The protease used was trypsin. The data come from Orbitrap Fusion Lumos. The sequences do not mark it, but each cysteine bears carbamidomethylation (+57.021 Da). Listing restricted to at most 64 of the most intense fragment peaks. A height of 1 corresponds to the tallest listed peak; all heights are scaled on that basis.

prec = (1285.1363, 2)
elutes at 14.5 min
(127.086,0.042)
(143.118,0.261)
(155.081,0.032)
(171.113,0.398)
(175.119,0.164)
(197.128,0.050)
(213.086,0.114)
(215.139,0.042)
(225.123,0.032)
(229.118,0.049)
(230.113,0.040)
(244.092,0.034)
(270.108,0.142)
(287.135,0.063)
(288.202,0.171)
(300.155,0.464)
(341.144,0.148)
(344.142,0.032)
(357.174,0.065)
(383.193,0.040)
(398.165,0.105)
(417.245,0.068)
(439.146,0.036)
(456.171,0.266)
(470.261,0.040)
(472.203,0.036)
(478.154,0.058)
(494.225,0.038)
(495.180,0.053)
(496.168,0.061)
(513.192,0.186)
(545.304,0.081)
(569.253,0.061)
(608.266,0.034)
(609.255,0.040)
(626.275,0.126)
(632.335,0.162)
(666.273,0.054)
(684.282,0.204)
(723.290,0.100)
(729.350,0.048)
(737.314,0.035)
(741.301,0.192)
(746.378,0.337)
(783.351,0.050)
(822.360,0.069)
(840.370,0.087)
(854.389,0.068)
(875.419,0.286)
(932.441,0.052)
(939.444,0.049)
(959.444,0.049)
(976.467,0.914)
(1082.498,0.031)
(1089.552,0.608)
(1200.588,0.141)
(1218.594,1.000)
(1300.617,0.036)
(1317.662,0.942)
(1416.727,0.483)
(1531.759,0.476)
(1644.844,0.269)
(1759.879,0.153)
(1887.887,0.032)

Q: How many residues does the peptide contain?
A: 23 residues long.

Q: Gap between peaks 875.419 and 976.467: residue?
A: The observed gap, 101.048, agrees with the residue mass of threonine (T), 101.048.

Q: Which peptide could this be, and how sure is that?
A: AVEIGPDQDLDVVEITENSQELR (99%)

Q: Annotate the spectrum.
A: {"1218.594": "y10", "1317.662": "y11", "976.467": "y8", "1089.552": "y9", "1416.727": "y12", "1531.759": "y13", "300.155": "b3", "171.113": "b2", "746.378": "y6", "875.419": "y7", "1644.844": "y14", "456.171": "int. PDQD", "143.118": "a2", "684.282": "int. PDQDLD", "288.202": "y2", "175.119": "y1", "632.335": "y5", "1759.879": "y15", "341.144": "int. PDQ", "270.108": "int. GPD", "1200.588": "y10-H2O", "213.086": "int. PD", "398.165": "int. GPDQ", "545.304": "y4", "417.245": "y3", "357.174": "int. QDL", "569.253": "int. PDQDL", "197.128": "int. IT-H2O", "229.118": "int. VE", "959.444": "y8-NH3", "729.350": "y6-NH3", "127.086": "int. GP-CO", "215.139": "int. IT", "383.193": "int. IGPD", "470.261": "b5", "472.203": "int. DQDL", "244.092": "int. DQ", "344.142": "int. DLD", "155.081": "int. GP"}